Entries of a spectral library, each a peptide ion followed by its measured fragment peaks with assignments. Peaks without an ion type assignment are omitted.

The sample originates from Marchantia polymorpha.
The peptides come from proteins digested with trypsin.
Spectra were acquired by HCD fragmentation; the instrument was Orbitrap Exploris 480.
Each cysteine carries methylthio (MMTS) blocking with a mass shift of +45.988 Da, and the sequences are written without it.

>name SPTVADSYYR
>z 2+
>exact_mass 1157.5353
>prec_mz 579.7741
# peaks
(136.0754 10%) imm(Y)|(157.0969 42%) a2|(171.1124 11%) int. VA|
(173.1282 19%) int. TV-CO|(175.1187 16%) y1|(181.0969 7%) int. PT-H2O|
(183.1126 6%) int. TV-H2O|(185.0918 25%) b2|(199.1075 10%) int. PT|
(201.1232 6%) int. TV|(251.1020 8%) int. SY|(268.1287 28%) b3-H2O|
(286.1391 15%) b3|(321.1548 8%) y2-NH3|(367.1973 7%) b4-H2O|
(501.2427 4%) y3|(536.2582 6%) y9²⁺|(588.2762 44%) y4|
(703.3033 30%) y5|(774.3401 100%) y6|(873.4083 52%) y7|
(956.4429 5%) y8-H2O|(974.4559 58%) y8
Estimated probability: 99%

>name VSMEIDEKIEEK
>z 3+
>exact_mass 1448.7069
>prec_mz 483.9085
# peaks
(129.1020 62%) y1-H2O|(130.0860 20%) y1-NH3|(147.1125 35%) y1|
(159.1125 59%) a2|(187.1074 30%) b2|(191.0845 100%) int. SM-CO|
(219.0794 59%) int. SM|(233.0950 32%) int. ME-CO|(258.1444 30%) y2-H2O|
(261.0899 43%) int. ME|(276.1548 25%) y2|(348.1216 44%) int. SME|
(387.1866 21%) y3-H2O|(405.1973 17%) y3|(486.2543 12%) int. IDEK|
(502.2670 19%) y8²⁺|(518.2807 30%) y4|(557.7836 26%) y9-H2O²⁺|
(566.7885 19%) y9²⁺|(632.3094 16%) y10²⁺|(646.3759 21%) y5|
(675.8276 13%) y11²⁺|(676.3269 13%) y11²⁺ M+1|(775.4179 30%) y6|
(872.4353 11%) y7-H2O|(890.4446 77%) y7|(1003.5278 51%) y8|
(1114.5574 13%) y9-H2O|(1132.5707 41%) y9
Estimated probability: 99%

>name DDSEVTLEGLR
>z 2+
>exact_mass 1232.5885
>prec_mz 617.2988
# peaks
(175.1186 14%) y1|(189.0867 19%) int. SE-CO|(199.0710 12%) int. SE-H2O|
(201.1230 5%) int. VT|(203.0660 14%) a2|(217.0815 24%) int. SE|
(231.0607 32%) b2|(300.0821 25%) b3-H2O|(318.0925 13%) b3|
(345.2238 20%) y3|(429.1241 19%) b4-H2O|(447.1349 10%) b4|
(474.2664 19%) y4|(587.3499 25%) y5|(688.3977 100%) y6|
(787.4655 59%) y7|(916.5081 16%) y8|(1003.5398 19%) y9
Estimated probability: 99%

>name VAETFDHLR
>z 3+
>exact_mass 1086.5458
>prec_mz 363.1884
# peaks
(120.0806 78%) imm(F)|(143.1175 49%) a2|(171.1127 16%) b2|
(173.0919 77%) int. AE-CO|(175.1188 60%) y1|(201.0865 49%) int. AE|
(203.1023 14%) int. ET-CO|(213.1348 26%) y3²⁺|(221.1278 30%) int. TF-CO|
(231.0975 10%) int. ET|(249.1226 9%) int. TF|(253.0933 14%) int. DH|
(270.6479 15%) y4²⁺|(284.1230 11%) int. AET-H2O|(288.2023 31%) y2|
(302.1348 9%) int. AET|(344.1814 32%) y5²⁺|(385.7003 10%) y6-H2O²⁺|
(394.7060 18%) y6²⁺|(425.2608 100%) y3|(450.2217 34%) y7-H2O²⁺|
(485.7395 12%) y8-H2O²⁺|(540.2878 69%) y4|(687.3545 77%) y5|
(788.4025 89%) y6|(917.4463 12%) y7
Estimated probability: 99%